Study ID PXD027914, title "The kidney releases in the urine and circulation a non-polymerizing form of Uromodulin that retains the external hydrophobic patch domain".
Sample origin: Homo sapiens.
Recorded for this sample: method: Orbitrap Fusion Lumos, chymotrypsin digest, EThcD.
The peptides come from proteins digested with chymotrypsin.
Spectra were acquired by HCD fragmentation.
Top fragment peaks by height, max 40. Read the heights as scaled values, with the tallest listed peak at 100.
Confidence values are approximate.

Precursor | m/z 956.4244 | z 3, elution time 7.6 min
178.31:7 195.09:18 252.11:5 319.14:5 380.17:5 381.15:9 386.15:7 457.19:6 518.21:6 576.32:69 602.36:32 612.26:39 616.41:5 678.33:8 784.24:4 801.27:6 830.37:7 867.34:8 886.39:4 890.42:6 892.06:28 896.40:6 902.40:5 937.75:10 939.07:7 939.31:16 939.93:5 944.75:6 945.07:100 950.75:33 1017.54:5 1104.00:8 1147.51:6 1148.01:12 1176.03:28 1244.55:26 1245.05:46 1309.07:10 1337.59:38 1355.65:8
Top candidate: GHGQHGSGSGQSPSPSRGRHGSGSGQSSSY (confidence 60%)
Neutral mass: 2866.251 Da
Ion assignments:
y23(2+) 1104.00
y24(2+) 1147.51
y25(2+) 1176.03
y26(2+) 1244.55
b2 195.09
b3 252.11
b4 380.17
y11-H2O(2+) 518.21
p-NH3(3+) 950.75
y24(2+) 13C 1148.01
y26(2+) 13C 1245.05